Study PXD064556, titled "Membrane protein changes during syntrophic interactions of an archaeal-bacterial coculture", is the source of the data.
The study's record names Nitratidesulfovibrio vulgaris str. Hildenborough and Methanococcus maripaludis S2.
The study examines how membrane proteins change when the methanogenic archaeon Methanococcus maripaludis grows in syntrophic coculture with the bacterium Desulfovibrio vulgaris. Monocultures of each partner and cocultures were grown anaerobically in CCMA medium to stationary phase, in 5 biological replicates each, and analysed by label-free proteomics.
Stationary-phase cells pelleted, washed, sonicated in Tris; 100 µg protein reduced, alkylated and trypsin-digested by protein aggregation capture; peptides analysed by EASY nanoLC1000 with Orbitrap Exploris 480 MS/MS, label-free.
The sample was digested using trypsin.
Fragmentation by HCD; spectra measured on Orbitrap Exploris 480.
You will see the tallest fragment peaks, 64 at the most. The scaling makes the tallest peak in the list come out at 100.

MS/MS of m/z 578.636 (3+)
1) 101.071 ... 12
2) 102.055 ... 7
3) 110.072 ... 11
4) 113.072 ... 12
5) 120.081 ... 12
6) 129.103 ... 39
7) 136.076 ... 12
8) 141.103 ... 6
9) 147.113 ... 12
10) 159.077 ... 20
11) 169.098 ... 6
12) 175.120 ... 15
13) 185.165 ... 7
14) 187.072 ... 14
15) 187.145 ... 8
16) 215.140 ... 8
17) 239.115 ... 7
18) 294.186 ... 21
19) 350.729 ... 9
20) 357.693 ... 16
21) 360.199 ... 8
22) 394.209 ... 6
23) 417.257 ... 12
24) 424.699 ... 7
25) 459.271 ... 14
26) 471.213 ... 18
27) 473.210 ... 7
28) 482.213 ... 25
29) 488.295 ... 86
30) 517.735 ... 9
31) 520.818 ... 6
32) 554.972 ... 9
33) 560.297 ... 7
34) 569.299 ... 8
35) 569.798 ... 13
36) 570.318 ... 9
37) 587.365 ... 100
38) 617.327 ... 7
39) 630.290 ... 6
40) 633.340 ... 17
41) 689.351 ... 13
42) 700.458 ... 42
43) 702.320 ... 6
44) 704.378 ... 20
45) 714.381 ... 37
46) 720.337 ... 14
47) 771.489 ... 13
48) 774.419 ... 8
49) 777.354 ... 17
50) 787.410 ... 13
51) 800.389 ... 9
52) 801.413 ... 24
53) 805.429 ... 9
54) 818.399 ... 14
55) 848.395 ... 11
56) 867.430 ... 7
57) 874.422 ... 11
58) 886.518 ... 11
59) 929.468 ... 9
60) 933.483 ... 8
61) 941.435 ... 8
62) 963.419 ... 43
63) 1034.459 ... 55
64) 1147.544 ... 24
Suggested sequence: DAFRETQDALVANRK
Estimated probability: 0.90
Modifications: none; Theoretical neutral mass: 1732.8856 Da; Intensity explained: 59%; Protein: RND efflux system, outer membrane protein, NodT family (DVU_0062, Q72G01); Precursor neutral mass: 1732.886 Da; Order not fixed by the main ion series: D1-A2, F3-T6, N13-R14
Assigned peaks:
- 101.07: immonium Q
- 102.06: immonium E
- 120.08: immonium F
- 129.10: y1-H2O
- 147.11: y1
- 159.08: a2
- 187.07: b2
- 294.19: y5++
- 350.73: y6++
- 417.26: y3
- 424.70: b7++
- 473.21: b4-NH3
- 482.21: b8++
- 488.30: y4
- 517.74: b9++
- 587.37: y5
- 700.46: y6
- 702.32: b6-H2O
- 720.34: b6
- 771.49: y7
- 774.42: y13++
- 848.40: b7
- 886.52: y8
- 963.42: b8
- 1034.46: b9
- 1147.54: b10